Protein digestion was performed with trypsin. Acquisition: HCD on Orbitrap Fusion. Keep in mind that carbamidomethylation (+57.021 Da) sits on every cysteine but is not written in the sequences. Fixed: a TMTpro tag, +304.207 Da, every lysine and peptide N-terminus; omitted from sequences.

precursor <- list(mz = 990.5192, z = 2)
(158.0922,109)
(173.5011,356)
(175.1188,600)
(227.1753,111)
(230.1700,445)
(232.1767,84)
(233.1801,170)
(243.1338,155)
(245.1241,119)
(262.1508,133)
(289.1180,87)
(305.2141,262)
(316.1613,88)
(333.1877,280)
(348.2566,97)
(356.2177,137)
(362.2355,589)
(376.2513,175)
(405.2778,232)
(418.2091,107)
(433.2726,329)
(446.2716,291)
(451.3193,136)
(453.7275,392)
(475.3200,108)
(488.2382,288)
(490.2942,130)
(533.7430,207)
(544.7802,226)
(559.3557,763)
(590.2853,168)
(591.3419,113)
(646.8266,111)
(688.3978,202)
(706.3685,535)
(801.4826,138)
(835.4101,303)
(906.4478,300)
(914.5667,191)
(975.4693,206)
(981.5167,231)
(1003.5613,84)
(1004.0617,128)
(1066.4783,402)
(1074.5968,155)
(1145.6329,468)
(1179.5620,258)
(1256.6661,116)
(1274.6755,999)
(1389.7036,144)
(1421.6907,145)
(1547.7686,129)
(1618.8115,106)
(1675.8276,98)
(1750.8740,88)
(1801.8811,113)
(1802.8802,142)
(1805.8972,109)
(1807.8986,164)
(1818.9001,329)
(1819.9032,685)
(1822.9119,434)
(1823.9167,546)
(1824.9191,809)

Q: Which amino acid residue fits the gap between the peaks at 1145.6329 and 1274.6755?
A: Observed 129.0426, residue mass 129.0426, matched to glutamate (E).

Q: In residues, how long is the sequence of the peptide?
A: Peptide length = 16 residues.

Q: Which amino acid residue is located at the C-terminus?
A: Arginine [R].

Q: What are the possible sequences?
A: GAGTDEACLIEILASR [confident, 99%]

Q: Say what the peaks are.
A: 158.0922: y1-NH3+; 175.1188: y1+; 227.1753: int. LI; 243.1338: int. IE; 245.1241: y2-NH3+; 262.1508: y2+; 305.2141: cleaved tag; 316.1613: y3-NH3+; 333.1877: y3+; 356.2177: int. LIE; 362.2355: b1+; 405.2778: a2+; 433.2726: b2+; 446.2716: y4+; 490.2942: b3+; 559.3557: y5+; 591.3419: b4+; 688.3978: y6+; 706.3685: b5+; 801.4826: y7+; 835.4101: b6+; 906.4478: b7+; 914.5667: y8+; 981.5167: precursor-H2O++; 1066.4783: b8+; 1074.5968: y9+; 1145.6329: y10+; 1179.5620: b9+; 1256.6661: y11-H2O+; 1274.6755: y11+; 1389.7036: y12+; 1421.6907: b11+; 1547.7686: y14+; 1618.8115: y15+

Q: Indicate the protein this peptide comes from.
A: Annexin (Anxa11, F7FLB7), residues 388 to 403; it is shared, with other genes numbering 1.

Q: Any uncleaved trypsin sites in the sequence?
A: Missed sites: 0.

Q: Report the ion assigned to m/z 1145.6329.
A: Ion: y10+. m/z: 1145.6329. Corresponds to the last 10 residues (ACLIEILASR), charge 1+.